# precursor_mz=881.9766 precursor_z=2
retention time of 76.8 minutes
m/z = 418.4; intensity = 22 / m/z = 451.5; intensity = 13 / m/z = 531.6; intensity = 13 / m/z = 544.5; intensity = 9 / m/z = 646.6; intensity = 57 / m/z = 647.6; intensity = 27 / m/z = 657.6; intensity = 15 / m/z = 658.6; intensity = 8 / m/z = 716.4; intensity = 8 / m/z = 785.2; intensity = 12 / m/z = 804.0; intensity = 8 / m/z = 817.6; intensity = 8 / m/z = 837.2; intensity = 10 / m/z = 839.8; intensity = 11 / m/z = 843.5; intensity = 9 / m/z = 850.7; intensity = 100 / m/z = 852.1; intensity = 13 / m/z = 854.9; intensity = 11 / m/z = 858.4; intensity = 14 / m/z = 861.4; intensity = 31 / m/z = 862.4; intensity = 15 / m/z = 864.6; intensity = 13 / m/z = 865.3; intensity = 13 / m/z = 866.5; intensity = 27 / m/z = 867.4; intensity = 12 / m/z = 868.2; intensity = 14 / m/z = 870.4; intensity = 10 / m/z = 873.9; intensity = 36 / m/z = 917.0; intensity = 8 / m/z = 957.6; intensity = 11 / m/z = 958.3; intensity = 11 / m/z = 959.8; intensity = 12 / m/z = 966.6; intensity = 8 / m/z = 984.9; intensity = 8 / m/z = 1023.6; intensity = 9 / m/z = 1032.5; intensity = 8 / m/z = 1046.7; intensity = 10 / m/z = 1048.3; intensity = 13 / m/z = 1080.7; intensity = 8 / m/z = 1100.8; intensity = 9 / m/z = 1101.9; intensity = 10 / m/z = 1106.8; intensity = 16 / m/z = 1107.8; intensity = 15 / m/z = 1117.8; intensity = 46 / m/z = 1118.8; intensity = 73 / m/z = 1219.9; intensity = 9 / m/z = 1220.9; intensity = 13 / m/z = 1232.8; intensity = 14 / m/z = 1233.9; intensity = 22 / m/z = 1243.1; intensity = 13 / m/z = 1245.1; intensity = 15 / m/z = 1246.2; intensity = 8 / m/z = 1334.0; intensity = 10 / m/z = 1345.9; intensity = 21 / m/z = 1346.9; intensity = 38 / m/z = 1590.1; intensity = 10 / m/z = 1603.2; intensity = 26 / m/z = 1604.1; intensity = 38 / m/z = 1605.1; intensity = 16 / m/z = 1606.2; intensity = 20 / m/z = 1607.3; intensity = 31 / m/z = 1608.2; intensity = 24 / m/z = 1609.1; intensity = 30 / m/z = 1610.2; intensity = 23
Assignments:
544.5: y4
657.6: y5 +L
957.6: y8 +GNE
1117.8: y9 +C[Carbamidomethyl]
1232.8: y10 +D
1345.9: y11 +L
418.4: b1 +[TMTpro]-L
531.6: b2 +L
646.6: b3 +D
1106.8: b7
1219.9: b8 +L
647.6: b3 iso1
658.6: y5 iso1
Peptide call: [TMTpro]-LLDC[Carbamidomethyl]GNELLQQR - near certain, 99%
Monoisotopic mass: 1761.9368 Da | Cleavages seen: 6 of 11 | Protein match: RecQ-like DNA helicase BLM (BLM, P54132) | Measured neutral mass: 1761.939 Da | Order not shown by the fragments: G5-E7, L9-R12

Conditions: Organism of origin: Homo sapiens. Conditions of this sample: strain: Ramos; material: cells. Enzyme used for proteolysis: trypsin. Fragmentation technique: CID. MS2 resolution: low (0.5 m/z tolerance).